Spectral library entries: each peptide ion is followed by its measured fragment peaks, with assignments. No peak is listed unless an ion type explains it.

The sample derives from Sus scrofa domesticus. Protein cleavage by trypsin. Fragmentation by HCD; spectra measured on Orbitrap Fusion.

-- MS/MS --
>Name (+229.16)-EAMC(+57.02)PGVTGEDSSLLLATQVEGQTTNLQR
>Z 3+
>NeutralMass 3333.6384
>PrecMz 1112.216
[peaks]
155.0813	11 (int PG)
175.1187	30 (y1+)
228.1331	9 (int QV)
230.1700	64 (intact tag)
245.0776	11 (int ED)
288.1193	13 (int TGE)
303.1777	14 (y2+)
403.1460	26 (int TGED)
416.2618	19 (y3+)
430.2484	9 (b2+)
530.3040	13 (y4+)
561.2902	28 (b3+)
631.3524	12 (y5+)
693.3256	9 (a4+)
721.3205	100 (b4+)
732.4014	23 (y6+)
860.4537	14 (y7+)
875.3951	35 (b6+)
900.4490	10 (y8-NH3+)
917.4810	56 (y8+)
946.4639	16 (a7+)
974.4630	98 (b7+)
1046.5226	34 (y9+)
1075.5096	29 (b8+)
1145.5917	33 (y10+)
1374.6931	22 (y12+)
1445.7368	8 (y13+)
1446.7419	10 (y13+ isotope)
Conf.: 0.99

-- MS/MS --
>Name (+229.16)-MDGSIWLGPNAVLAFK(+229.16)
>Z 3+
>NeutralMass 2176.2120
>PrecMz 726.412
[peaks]
120.0806	99 (imm F)
159.0915	24 (imm W)
230.1699	82 (intact tag)
283.1406	11 (int PNA)
376.2755	100 (y1+)
523.3444	31 (y2+)
594.3806	35 (y3+)
620.2911	14 (b4+)
705.3792	9 (a5+)
707.4643	35 (y4+)
733.3745	40 (b5+)
919.4549	23 (b6+)
1032.5347	14 (b7+)
1033.5389	14 (b7+ isotope)
1089.5560	13 (b8+)
Conf.: 0.99

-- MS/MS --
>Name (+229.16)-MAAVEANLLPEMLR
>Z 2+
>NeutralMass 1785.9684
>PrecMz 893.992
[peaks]
175.1187	42 (y1+)
230.1699	100 (intact tag)
271.1765	5 (y2-NH3+)
288.2025	7 (y2+)
333.2156	17 (a1+)
358.1426	7 (int PEM)
361.2104	25 (b1+)
404.2526	6 (a2+)
419.2429	11 (y3+)
432.2477	23 (b2+)
475.2898	6 (a3+)
503.2849	26 (b3+)
602.3525	16 (b4+)
628.3118	10 (y5-NH3+)
645.3383	15 (y5+)
731.3940	15 (b5+)
758.4231	7 (y6+)
802.4314	12 (b6+)
871.5017	6 (y7+)
916.4744	22 (b7+)
1029.5549	15 (b8+)
1056.5846	16 (y9+)
1142.6412	10 (b9+)
1185.6256	11 (y10+)
1284.6976	6 (y11+)
1355.7314	8 (y12+)
1426.7633	11 (y13+)
Conf.: 0.99